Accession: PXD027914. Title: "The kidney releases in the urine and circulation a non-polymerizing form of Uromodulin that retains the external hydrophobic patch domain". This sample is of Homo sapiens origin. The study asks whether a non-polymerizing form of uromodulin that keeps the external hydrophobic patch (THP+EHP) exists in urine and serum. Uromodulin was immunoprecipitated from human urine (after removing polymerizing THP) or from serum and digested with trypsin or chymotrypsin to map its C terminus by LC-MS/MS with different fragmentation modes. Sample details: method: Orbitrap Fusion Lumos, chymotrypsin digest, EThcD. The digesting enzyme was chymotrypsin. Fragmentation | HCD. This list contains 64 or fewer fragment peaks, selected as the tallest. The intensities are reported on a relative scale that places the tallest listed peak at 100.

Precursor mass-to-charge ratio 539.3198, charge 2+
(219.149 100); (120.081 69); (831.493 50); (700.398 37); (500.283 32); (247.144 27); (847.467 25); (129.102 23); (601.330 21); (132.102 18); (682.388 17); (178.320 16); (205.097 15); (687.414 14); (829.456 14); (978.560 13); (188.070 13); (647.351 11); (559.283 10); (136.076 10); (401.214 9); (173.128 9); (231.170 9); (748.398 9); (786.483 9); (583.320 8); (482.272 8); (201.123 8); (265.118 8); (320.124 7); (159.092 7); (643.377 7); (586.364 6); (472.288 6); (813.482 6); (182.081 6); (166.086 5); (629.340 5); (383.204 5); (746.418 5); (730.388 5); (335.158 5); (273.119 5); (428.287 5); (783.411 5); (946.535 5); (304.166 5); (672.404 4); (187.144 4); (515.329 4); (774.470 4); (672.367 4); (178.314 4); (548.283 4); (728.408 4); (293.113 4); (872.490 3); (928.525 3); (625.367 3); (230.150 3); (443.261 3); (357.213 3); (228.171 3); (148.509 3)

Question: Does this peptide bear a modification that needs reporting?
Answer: No modification to report.

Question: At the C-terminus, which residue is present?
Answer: Leucine or isoleucine, i.e. L/I.

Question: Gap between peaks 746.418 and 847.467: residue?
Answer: Observed 101.049, residue mass 101.048, matched to threonine (T).

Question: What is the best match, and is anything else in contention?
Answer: VFGGGTKVTVL
Probability: 99%

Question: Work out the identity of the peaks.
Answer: [(219.149, "a2"), (120.081, "imm. F"), (831.493, "y9"), (247.144, "b2"), (847.467, "b9"), (132.102, "y1"), (205.097, "FG internal"), (829.456, "b9-H2O"), (978.560, "y10"), (647.351, "b7"), (173.128, "VT-CO internal"), (231.170, "y2"), (201.123, "VT internal"), (813.482, "y9-H2O"), (629.340, "b7-H2O"), (746.418, "b8"), (273.119, "GGGT internal"), (428.287, "KVTV internal"), (946.535, "b10"), (304.166, "b3"), (774.470, "y8"), (728.408, "b8-H2O"), (928.525, "b10-H2O"), (230.150, "TK internal"), (228.171, "KV internal")]